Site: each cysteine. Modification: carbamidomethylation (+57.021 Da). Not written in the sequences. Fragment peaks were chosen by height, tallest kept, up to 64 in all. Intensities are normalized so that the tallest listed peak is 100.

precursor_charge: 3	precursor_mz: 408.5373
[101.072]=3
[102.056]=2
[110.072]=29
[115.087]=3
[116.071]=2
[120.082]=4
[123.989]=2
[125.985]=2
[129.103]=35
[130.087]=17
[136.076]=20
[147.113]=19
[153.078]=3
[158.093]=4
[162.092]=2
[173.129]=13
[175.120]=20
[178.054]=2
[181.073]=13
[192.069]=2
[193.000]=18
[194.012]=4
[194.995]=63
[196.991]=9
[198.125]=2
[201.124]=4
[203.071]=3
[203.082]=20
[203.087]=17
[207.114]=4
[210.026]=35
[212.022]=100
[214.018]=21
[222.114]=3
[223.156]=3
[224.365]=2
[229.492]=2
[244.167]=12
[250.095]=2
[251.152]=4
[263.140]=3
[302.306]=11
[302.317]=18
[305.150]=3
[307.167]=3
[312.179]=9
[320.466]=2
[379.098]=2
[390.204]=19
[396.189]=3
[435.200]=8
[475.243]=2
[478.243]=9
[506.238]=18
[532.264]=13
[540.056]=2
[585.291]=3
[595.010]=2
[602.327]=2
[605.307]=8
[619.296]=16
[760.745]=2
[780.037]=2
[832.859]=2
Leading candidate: YRDAVSGYHR
Match confidence: 99%
Modifications: none
Calculated monoisotopic mass: 1222.5843 Da
Share of listed intensity explained: 23%
Cleavages seen: 7 of 9
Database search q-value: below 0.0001
Residues the ladder does not order: Y1-D3
Explained peaks: y1 +R = 175.12, y2 +H = 312.18, y3 +Y = 475.24, y4 +G = 532.26, y5 +S = 619.30, b3 +YRD = 435.20, b4 +A = 506.24, b5 +V = 605.31, y1-NH3 = 158.09, a4 = 478.24, Imm-H = 110.07, Imm-Y = 136.08

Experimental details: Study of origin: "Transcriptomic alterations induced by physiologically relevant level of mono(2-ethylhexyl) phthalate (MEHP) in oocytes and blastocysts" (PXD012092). organism=Bos taurus. Pooled oocytes lysed in 8 M urea, reduced, alkylated, trypsin digested, desalted on Oasis HLB; nanoAcquity UPLC with a T3 HSS C18 column and a 155 min gradient; Q Exactive HF, DDA Top20. The sample: material: in vitro matured oocytes (pool of 200). The enzyme used for digestion was trypsin.